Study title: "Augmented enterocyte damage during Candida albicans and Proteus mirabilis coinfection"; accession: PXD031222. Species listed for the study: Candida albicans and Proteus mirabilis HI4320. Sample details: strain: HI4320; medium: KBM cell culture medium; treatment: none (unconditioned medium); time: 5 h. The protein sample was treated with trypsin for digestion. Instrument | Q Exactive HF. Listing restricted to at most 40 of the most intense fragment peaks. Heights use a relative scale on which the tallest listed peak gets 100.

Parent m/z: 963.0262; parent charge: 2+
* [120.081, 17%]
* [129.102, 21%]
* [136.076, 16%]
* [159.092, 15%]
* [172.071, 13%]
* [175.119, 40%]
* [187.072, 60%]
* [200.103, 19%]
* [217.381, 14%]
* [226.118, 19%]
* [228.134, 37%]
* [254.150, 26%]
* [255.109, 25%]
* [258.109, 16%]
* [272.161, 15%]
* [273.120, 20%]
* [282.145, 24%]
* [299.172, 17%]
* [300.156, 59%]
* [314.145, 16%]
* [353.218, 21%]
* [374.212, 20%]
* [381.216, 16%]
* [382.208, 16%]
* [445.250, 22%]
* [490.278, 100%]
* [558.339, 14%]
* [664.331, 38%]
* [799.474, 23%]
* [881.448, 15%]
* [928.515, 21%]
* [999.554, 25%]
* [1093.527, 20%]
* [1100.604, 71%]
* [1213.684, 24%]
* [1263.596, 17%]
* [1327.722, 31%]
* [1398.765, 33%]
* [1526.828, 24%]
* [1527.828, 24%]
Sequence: EGLVQANITAEQLLAQAR (99%)
Modified residues: none; Precursor error: +0.0 ppm; Bond coverage: 14 of 17; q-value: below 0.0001
What each peak is: 175.119 is y1 | 374.212 is y3 | 445.250 is y4 | 558.339 is y5 | 799.474 is y7 | 928.515 is y8 | 999.554 is y9 | 1100.604 is y10 | 1213.684 is y11 | 1327.722 is y12 | 1398.765 is y13 | 1526.828 is y14 | 187.072 is b2 | 300.156 is b3 | 282.145 is b3-H2O | 381.216 is b4-H2O | 272.161 is a3 | 200.103 is int QA | 228.134 is int VQ | 258.109 is int EQ | 299.172 is int VQA | 314.145 is int QAN | 1527.828 is y14 isotope